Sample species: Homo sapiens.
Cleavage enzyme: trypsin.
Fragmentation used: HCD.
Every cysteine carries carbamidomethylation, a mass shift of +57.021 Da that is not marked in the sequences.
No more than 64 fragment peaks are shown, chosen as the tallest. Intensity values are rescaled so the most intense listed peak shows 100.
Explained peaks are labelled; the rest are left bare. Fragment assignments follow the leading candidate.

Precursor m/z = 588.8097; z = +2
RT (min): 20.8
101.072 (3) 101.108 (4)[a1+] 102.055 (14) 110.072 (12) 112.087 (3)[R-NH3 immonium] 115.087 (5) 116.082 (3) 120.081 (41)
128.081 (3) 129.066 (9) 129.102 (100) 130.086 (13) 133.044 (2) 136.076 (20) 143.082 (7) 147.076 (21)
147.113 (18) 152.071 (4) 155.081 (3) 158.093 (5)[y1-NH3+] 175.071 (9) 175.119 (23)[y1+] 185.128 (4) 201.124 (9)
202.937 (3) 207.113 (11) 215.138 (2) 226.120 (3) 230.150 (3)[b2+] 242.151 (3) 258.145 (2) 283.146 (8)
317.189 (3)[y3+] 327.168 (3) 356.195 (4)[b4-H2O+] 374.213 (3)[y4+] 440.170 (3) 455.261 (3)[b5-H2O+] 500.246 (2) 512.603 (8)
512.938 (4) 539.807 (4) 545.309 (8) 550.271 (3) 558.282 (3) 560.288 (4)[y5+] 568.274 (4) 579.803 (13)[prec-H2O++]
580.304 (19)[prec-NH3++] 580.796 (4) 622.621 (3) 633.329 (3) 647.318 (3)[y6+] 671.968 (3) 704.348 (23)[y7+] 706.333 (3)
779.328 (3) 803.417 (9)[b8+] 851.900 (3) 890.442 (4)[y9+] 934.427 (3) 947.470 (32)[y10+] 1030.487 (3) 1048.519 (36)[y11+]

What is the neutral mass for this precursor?
1175.605 Da, the result of (m/z minus 1.00728) times 2.

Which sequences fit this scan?
1. KTGSVGSWGAAR - high

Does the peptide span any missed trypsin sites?
Missed cleavages: 1; C-terminal to K1.

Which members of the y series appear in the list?
y1, y3, y4, y5, y6, y7, y9, y10 and y11.